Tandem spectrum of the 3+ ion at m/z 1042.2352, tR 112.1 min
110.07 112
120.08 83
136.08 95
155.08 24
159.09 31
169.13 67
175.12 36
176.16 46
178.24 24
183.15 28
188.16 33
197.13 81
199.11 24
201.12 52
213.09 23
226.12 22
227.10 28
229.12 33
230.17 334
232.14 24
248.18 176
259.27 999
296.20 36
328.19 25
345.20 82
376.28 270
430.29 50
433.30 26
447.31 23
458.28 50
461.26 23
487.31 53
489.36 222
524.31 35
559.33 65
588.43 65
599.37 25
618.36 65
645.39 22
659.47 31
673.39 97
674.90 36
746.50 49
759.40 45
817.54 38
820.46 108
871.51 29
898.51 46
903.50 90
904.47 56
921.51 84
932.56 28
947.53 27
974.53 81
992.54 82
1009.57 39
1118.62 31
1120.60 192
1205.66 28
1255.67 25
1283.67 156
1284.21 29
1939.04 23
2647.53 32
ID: (tmt)-TVGWFTAQYPVVLDISDADASAVIK(tmt) (secure)
Modified residues: a TMT 6/10/11-plex tag on the N-terminus and a TMT 6/10/11-plex tag on K25 | Chemical formula: C139[13C]8H228N30[15N]2O42 | Share of listed intensity explained: 49% | Backbone bonds with an ion: 17 of 24 | Neutral mass: 3123.684 Da | Order not shown by the fragments: T1-V2, P10-I15, D17-A18
What each peak is:
110.07 112 none
120.08 83 imm. F
136.08 95 imm. Y
155.08 24 none
159.09 31 imm. W
169.13 67 none
175.12 36 none
176.16 46 none
178.24 24 none
183.15 28 none
188.16 33 none
197.13 81 none
199.11 24 none
201.12 52 none
213.09 23 none
226.12 22 none
227.10 28 none
229.12 33 none
230.17 334 tag ion
232.14 24 none
248.18 176 none
259.27 999 none
296.20 36 PVV internal
328.19 25 VLD internal
345.20 82 none
376.28 270 y1
430.29 50 b2
433.30 26 none
447.31 23 none
458.28 50 none
461.26 23 none
487.31 53 b3
489.36 222 y2
524.31 35 PVVLD internal
559.33 65 none
588.43 65 y3
599.37 25 none
618.36 65 none
645.39 22 a4
659.47 31 y4
673.39 97 b4
674.90 36 none
746.50 49 y5
759.40 45 none
817.54 38 y6
820.46 108 b5
871.51 29 none
898.51 46 none
903.50 90 b6-H2O
904.47 56 none
921.51 84 b6
932.56 28 y7
947.53 27 none
974.53 81 b7-H2O
992.54 82 b7
1009.57 39 none
1118.62 31 y9
1120.60 192 b8
1205.66 28 y10
1255.67 25 a9
1283.67 156 b9
1284.21 29 none
1939.04 23 none
2647.53 32 none

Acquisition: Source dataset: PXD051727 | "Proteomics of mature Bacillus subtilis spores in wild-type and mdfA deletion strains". Origin (species): Bacillus subtilis PY79. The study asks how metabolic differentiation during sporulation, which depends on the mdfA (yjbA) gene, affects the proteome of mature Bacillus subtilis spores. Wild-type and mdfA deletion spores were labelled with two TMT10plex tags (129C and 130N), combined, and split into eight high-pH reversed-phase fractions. Sample conditions: strain: PY79; material: mature spores; extract: high pH reversed-phase peptide fraction; fraction: 5. Protease used: trypsin. Which instrument? Orbitrap Fusion.